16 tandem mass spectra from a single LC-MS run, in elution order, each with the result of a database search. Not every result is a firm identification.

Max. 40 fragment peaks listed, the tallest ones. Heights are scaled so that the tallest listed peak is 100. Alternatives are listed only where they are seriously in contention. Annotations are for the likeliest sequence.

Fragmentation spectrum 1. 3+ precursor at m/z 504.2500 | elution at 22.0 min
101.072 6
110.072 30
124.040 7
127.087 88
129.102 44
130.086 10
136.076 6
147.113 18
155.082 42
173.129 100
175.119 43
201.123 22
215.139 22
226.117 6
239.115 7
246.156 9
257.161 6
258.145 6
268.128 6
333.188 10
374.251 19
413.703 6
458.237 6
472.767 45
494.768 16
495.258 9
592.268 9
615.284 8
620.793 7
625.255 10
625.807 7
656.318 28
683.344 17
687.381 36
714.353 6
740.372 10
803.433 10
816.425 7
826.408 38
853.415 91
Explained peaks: none
Peptide candidates: none found

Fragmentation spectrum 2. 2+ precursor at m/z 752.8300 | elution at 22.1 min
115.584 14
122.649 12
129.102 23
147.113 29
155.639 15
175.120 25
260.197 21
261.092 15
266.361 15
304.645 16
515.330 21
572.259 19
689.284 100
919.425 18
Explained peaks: 147.113 [y1 +K] | 260.197 [y2 +L] | 919.425 [y7] | 572.259 [y9++ +SH] | 261.092 [b2 +ME] | 129.102 [y1-H2O]
Peptide candidates:
1) METSHNQC[Carbamidomethyl]QELK: 0.90
PTMs: carbamidomethylation on C8 | Precursor error: +0.6 ppm

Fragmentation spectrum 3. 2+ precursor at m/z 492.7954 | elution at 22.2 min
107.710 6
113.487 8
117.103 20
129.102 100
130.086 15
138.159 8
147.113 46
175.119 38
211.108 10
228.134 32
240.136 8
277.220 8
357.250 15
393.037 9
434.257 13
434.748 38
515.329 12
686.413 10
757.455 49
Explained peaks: 147.113 [y1 +K] | 357.250 [y3 +PL] | 686.413 [y6 +SKN] | 757.455 [y7 +A] | 228.134 [b2 +VQ] | 129.102 [y1-H2O] | 130.086 [y1-NH3] | 434.257 [y8-H2O++] | 434.748 [y8-NH3++] | 211.108 [b2-NH3]
Peptide candidates:
1) VQASKNPLK: 0.90
PTMs: none | Precursor error: -0.1 ppm

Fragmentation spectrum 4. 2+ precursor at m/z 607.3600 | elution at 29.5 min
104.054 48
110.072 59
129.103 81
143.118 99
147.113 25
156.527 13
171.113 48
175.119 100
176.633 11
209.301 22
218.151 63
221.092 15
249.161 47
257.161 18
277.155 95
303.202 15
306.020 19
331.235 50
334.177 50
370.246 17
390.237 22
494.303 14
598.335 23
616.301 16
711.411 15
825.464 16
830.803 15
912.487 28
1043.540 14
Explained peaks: none
Peptide candidates: no confident match

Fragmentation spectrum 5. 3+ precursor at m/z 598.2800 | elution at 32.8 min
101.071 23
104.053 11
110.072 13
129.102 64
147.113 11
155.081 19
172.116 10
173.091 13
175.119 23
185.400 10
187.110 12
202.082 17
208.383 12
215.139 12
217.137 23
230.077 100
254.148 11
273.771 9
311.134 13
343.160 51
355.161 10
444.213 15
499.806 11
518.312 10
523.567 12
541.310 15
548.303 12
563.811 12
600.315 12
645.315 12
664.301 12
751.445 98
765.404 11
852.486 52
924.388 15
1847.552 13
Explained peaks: none
Peptide candidates: not identified

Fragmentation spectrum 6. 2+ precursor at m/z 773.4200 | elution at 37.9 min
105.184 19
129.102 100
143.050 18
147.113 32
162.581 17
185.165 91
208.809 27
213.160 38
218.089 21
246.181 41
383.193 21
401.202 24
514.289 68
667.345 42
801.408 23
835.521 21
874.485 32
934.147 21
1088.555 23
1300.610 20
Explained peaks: 147.113 [y1 +K] | 246.181 [y2 +V] | 874.485 [y8] | 667.345 [y12++] | 213.160 [b2 +VL] | 801.408 [b7] | 401.202 [b7++] | 129.102 [y1-H2O] | 185.165 [a2]
Peptide candidates:
1) VLSEDKEVLSAEVK: 0.85
PTMs: none | Precursor error: -2.8 ppm

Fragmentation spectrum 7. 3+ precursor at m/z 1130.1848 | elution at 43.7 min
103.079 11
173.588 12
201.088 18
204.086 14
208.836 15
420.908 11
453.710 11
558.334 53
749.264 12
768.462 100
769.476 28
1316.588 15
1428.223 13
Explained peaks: 558.334 [y5] | 768.462 [y7 +PI] | 201.088 [b2 +AE] | 1316.588 [b12]
Peptide candidates:
1) AEVTEEVEDGKEEDEEEETENSLPIPASKR: 0.60

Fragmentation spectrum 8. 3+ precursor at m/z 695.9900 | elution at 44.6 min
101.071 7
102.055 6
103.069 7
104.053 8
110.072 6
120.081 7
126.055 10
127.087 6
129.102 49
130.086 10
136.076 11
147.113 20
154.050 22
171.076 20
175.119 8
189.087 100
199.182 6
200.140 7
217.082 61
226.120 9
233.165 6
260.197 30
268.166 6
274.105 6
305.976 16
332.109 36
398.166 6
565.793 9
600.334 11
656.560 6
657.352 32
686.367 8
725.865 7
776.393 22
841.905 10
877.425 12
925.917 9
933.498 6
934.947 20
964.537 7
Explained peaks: none
Peptide candidates: unknown

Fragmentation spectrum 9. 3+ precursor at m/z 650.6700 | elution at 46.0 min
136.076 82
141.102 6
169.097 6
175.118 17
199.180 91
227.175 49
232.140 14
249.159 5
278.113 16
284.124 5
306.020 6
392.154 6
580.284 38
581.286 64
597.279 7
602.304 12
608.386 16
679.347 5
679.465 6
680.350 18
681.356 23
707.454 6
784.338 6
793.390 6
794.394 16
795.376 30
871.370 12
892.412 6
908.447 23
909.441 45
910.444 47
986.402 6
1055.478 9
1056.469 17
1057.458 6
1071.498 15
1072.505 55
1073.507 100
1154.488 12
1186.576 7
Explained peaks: none
Peptide candidates: unassigned

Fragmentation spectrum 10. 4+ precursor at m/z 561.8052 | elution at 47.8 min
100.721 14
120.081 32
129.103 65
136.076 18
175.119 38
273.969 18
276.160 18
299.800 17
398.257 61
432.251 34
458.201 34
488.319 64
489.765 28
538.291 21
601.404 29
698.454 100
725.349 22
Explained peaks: 175.119 [y1 +R] | 488.319 [y4 +TVI] | 601.404 [y5 +L] | 698.454 [y6 +P] | 398.257 [y7++ +P] | 458.201 [b4] | 725.349 [b13++] | 136.076 [immonium Y]
Peptide candidates:
1) ARDDYKTLVGSENPPLTVIR: 0.90
PTMs: none | Precursor error: +0.3 ppm

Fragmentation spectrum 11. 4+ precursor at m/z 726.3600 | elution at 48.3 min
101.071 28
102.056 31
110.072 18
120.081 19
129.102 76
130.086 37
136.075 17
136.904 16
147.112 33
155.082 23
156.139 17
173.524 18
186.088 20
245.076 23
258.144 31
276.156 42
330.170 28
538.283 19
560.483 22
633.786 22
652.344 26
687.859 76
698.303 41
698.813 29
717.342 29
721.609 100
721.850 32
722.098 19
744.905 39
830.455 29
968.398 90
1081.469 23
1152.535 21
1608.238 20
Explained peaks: none
Peptide candidates: unknown

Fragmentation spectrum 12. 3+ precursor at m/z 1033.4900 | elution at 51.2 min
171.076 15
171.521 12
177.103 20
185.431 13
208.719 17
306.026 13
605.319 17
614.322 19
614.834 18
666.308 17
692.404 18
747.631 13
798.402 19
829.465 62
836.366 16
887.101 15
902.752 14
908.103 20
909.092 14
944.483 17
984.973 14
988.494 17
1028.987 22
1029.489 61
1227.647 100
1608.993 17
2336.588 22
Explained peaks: none
Peptide candidates: unassigned

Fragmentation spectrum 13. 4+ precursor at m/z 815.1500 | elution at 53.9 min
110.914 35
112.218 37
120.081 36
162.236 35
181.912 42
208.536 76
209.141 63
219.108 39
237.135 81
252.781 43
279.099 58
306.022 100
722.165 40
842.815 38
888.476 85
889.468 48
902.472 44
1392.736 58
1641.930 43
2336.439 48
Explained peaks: none
Peptide candidates: unassigned

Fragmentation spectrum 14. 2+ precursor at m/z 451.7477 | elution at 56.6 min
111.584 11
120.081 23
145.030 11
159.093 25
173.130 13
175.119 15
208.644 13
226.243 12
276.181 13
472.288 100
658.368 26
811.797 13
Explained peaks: 175.119 [y1 +R] | 472.288 [y4 +PSL] | 658.368 [y5 +W] | 120.081 [immonium F] | 159.093 [immonium W]
Peptide candidates:
1) FPWPSLR: 0.80

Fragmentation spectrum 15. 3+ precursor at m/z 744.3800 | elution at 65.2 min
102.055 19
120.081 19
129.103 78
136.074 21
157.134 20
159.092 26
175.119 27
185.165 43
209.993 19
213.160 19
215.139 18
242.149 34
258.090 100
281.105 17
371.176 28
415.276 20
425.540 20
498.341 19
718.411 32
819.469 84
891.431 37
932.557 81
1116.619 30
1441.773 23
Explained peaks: none
Peptide candidates: none found

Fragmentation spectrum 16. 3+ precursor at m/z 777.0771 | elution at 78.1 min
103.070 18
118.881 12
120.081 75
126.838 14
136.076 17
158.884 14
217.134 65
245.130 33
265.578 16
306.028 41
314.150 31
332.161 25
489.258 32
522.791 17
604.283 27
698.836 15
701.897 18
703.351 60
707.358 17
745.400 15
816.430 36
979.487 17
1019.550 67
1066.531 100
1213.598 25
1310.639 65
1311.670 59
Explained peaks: 489.258 [y3 +QWR] | 245.130 [y3++] | 604.283 [y4 +D] | 703.351 [y5 +V] | 816.430 [y6 +L] | 979.487 [y7 +Y] | 1066.531 [y8 +S] | 1213.598 [y9 +F] | 1310.639 [y10 +P] | 332.161 [b3 +M[Oxidation]AL] | 1019.550 [b9] | 314.150 [b3-H2O] | 120.081 [immonium F] | 136.076 [immonium Y]
Peptide candidates:
1) M[Oxidation]ALDKIAFIPFSYLVDQWR: 0.99
PTMs: oxidation on M1 | Precursor error: +5.1 ppm

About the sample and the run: Derived from Homo sapiens. The sample: run type: fraction series; material: kidney cortex biopsy, pooled; fraction: gel slice 05. Digestion protease: trypsin. Source instrument: Q Exactive HF.